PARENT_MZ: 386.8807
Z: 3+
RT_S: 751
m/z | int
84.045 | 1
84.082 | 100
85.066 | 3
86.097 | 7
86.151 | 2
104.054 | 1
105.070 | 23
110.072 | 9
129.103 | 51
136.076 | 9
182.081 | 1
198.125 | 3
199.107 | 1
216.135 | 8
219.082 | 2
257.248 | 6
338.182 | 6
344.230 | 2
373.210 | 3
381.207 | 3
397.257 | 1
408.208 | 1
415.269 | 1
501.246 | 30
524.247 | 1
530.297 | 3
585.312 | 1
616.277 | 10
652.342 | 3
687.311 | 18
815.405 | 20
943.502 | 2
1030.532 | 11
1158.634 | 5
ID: KSKKADYRY 0.99
Protein: Syntaxin-binding protein 5 (STXBP5, Q5T5C0); Location: 226-234; Protein's organism: Homo sapiens; Measured neutral mass: 1157.620 Da
Marked peaks:
182.081 y1+
338.182 y2+
501.246 y3+
616.277 y4+
687.311 y5+
815.405 y6+
408.208 y6++
943.502 y7+
1030.532 y8+
216.135 b2+
344.230 b3+
198.125 b2-H2O+
199.107 b2-NH3+
381.207 precursor-NH3+++
1158.634 precursor+
415.269 internal-SKKA
84.082 immonium K-NH3
136.076 immonium Y

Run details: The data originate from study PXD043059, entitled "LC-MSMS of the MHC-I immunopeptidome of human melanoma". The sample was prepared from Homo sapiens. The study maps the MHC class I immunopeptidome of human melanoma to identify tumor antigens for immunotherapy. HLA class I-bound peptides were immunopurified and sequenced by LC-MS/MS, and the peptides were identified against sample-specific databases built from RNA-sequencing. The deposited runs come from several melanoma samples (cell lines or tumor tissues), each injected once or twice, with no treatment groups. Experimental condition: extract: MHC class I immunoprecipitated peptides. Enzyme: none (no digestion step). Tandem mass spectra were obtained on orbitrap.